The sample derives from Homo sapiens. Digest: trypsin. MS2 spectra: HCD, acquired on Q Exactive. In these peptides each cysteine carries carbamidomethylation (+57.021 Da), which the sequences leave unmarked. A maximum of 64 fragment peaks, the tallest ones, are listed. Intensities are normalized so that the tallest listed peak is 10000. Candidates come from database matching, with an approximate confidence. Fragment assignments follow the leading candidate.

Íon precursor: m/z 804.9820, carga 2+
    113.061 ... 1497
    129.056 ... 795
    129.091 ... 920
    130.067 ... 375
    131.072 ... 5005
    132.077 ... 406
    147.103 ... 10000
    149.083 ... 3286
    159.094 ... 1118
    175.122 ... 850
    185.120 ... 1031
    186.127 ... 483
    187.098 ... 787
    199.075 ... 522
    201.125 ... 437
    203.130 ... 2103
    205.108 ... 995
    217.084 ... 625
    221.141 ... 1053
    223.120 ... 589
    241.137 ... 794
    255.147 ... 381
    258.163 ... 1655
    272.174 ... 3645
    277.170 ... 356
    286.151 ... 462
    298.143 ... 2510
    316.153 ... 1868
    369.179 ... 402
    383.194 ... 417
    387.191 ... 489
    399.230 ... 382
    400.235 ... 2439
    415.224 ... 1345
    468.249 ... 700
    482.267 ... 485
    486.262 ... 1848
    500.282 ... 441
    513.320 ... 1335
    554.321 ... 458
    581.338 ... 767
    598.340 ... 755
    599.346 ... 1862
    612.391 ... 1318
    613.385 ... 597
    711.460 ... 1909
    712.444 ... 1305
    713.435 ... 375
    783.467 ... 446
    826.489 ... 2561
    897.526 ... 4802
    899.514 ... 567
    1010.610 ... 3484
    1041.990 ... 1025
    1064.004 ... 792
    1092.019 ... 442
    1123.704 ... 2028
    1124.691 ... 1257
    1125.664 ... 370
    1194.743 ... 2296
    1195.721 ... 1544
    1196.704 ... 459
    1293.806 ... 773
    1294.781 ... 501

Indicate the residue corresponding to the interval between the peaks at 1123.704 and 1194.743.
The separation is 71.039, consistent with alanine (A) at residue mass 71.037.

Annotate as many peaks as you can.
175.122 [y1] | 272.174 [y2] | 400.235 [y3] | 513.320 [y4] | 612.391 [y5] | 711.460 [y6] | 826.489 [y7] | 897.526 [y8] | 1010.610 [y9] | 1123.704 [y10] | 1194.743 [y11] | 1293.806 [y12] | 217.084 [b2] | 316.153 [b3] | 415.224 [b4] | 486.262 [b5] | 599.346 [b6] | 783.467 [b8] | 255.147 [y2-NH3] | 199.075 [b2-H2O] | 298.143 [b3-H2O] | 468.249 [b5-H2O] | 581.338 [b6-H2O] | 201.125 [internal TV] | 399.230 [internal LADV]

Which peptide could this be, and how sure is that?
DTVVALLADVVLQPR - 0.99

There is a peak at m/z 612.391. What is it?
The peak at m/z 612.391 is assigned to y5, which represents the last 5 residues (VLQPR), charge 1+.